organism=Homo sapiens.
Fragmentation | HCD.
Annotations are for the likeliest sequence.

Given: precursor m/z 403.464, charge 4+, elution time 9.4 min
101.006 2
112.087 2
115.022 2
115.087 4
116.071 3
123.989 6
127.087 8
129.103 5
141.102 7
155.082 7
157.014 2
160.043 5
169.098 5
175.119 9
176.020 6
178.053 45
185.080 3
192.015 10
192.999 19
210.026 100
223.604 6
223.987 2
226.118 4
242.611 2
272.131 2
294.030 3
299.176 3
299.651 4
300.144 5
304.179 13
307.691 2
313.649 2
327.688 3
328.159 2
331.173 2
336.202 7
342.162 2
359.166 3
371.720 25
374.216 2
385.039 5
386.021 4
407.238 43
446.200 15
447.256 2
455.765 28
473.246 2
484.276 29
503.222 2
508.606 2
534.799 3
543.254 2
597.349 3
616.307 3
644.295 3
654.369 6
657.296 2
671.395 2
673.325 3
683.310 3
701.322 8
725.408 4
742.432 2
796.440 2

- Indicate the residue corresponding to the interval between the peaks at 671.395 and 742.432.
  Observed difference: 71.037. Matching residue: alanine (A). Residue mass: 71.037.

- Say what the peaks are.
  * 112.087 = Imm-R-NH3
* 127.087 = int GP-CO
* 141.102 = int PA-CO
* 155.082 = int GP
* 169.098 = int PA
* 175.119 = y1
* 223.604 = b4++
* 226.118 = int GPA
* 272.131 = b5++
* 299.176 = y5-NH3++
* 304.179 = y9+++
* 307.691 = y5++
* 313.649 = b6-H2O++
* 327.688 = y6-NH3++
* 331.173 = b3
* 336.202 = y6++
* 342.162 = b7-H2O++
* 359.166 = int SRD
* 371.720 = y7++
* 407.238 = y8++
* 446.200 = b4
* 447.256 = y9-NH3++
* 455.765 = y9++
* 484.276 = y10++
* 508.606 = y15+++
* 534.799 = y11++
* 543.254 = b5
* 597.349 = y5-NH3
* 616.307 = a6
* 644.295 = b6
* 654.369 = y6-NH3
* 671.395 = y6
* 673.325 = a7
* 683.310 = b7-H2O
* 701.322 = b7
* 725.408 = y7-NH3
* 742.432 = y7
* 796.440 = y8-NH3

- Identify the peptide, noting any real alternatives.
  1) SSRDPTGPAAGPSRVR, high

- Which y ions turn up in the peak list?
  y1, y5, y6, y7, y8, y9, y10, y11 and y15.

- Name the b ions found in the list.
  b3, b4, b5, b6 and b7.